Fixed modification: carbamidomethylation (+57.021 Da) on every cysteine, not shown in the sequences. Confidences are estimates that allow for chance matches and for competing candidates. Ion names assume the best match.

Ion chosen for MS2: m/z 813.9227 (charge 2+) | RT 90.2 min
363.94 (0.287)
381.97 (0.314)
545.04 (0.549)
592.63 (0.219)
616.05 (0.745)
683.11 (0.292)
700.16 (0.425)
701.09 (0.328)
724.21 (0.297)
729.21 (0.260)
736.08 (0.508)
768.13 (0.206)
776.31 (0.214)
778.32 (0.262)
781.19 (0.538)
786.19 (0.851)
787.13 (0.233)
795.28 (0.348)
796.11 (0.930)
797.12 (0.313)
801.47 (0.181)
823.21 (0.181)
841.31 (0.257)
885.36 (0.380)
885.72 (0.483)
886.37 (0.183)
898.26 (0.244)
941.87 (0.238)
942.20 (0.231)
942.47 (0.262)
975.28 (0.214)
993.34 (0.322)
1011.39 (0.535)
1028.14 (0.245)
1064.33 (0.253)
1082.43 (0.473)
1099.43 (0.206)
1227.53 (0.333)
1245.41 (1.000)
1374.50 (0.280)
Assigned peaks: 381.97 = y3 +EPH | 545.04 = y4 +Y | 616.05 = y5 +A | 729.21 = y6 +L | 786.19 = y7 +G | 841.31 = b8 | 898.26 = b9 +G | 1011.39 = b10 +L | 1082.43 = b11 +A | 1245.41 = b12 +Y | 1374.50 = b13 +E | 363.94 = y3-H2O | 768.13 = y7-H2O | 823.21 = b8-H2O | 993.34 = b10-H2O | 1064.33 = b11-H2O | 1227.53 = b12-H2O | 787.13 = y7 iso1
Call: VSVALEELGLAYEPH
ID confidence: very strong, 99%
Monoisotopic mass: 1625.8301 Da; Precursor mass error: +0.5 ppm; Matched intensity: 50%; Backbone bonds with an ion: 6 of 14; Precursor neutral mass: 1625.831 Da; Specificity: one end was not made by the enzyme; Residues the ladder does not order: V1-L8, P14-H15

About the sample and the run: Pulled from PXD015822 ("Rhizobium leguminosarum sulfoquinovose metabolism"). Organism of origin: Rhizobium cf. leguminosarum. Sample conditions: material: whole cell lysate; treatment: sulfoquinovose. Digestion protease: trypsin. Instrument and fragmentation method: LTQ Orbitrap Elite, CID. Fragment tolerance: 0.5 m/z.